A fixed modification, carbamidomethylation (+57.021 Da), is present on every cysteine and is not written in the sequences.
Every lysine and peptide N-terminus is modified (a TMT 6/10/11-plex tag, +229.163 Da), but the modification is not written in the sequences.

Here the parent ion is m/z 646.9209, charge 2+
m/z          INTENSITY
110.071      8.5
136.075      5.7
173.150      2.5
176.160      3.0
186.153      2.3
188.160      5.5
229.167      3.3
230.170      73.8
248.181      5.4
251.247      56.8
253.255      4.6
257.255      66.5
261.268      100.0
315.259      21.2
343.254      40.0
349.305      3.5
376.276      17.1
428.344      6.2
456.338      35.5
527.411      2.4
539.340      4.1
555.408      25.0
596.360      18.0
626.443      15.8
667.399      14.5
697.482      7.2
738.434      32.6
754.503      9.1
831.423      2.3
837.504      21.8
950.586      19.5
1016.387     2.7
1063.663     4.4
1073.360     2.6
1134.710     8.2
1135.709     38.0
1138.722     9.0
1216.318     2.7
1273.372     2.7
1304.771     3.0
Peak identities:
y1 +K	376.28
y2 +Y	539.34
y3 +G	596.36
y4 +A	667.40
y5 +A	738.43
y6 +V	837.50
y7 +L	950.59
b1 +L	343.25
b2 +L	456.34
b3 +V	555.41
b4 +A	626.44
b5 +A	697.48
b6 +G	754.50
a1	315.26
a2	428.34
a3	527.41
Imm-Y	136.08
whole tag	230.17
Possible sequences:
1. LLVAAGYK, probability 0.99
Mods: only the fixed ones | Formula: C56[13C]8H107N11[15N]2O14 | Monoisotopic mass: 1291.8270 Da | Error: +0.2 ppm | Matched intensity: 52% | Backbone bonds with an ion: 7 of 7 | From protein: Aspartyl aminopeptidase (MGAL_10B022580, A0A8B6CUP0) | Observed mass: 1291.827 Da | Residues whose order the peaks leave open: none

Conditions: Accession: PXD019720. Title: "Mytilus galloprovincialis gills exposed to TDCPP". Taxonomy: Mytilus galloprovincialis. The sample: run type: fraction series; material: gills; mixed conditions: control, solvent control (acetone) and TDCPP 10 µg/L at 7 and 28 days; extract: high pH reversed-phase peptide fraction; fraction: fraction 8. Proteins were digested with trypsin. The instrument used was LTQ Orbitrap Elite.